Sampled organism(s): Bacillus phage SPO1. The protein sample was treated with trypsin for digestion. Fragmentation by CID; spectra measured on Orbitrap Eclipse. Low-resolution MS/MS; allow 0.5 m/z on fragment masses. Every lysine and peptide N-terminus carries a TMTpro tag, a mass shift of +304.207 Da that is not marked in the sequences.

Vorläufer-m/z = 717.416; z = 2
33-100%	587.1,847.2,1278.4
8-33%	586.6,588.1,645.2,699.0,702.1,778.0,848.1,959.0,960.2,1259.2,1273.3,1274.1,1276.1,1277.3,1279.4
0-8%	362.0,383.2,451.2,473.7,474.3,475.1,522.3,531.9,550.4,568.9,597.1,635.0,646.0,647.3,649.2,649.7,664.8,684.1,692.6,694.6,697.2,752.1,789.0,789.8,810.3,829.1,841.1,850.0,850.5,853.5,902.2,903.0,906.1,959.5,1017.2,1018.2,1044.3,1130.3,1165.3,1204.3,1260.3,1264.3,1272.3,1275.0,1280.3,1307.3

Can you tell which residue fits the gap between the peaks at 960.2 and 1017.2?
The peaks are 57.0 apart, matching glycine (G) with residue mass 57.0.

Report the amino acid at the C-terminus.
Arginine, i.e. R.

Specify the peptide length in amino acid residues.
The peptide is 11 residues long.

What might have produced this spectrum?
1) GLGLSDIGLER	confident

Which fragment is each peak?
587.1: y5, 847.2: b6, 588.1: y5 iso1, 960.2: b7, 848.1: b6 iso1, 1259.2: b10, 702.1: y6, 645.2: b4, 1017.2: b8, 362.0: b1, 1260.3: b10 iso1, 475.1: b2, 1018.2: b8 iso1, 902.2: y8, 684.1: y6-H2O, 1130.3: b9, 829.1: b6-H2O

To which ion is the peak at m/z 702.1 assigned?
Peak m/z 702.1 -> y6: the last 6 residues (DIGLER), charge 1+.

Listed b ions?
b1, b2, b4, b6, b7, b8, b9 and b10.

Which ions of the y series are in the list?
y5, y6 and y8.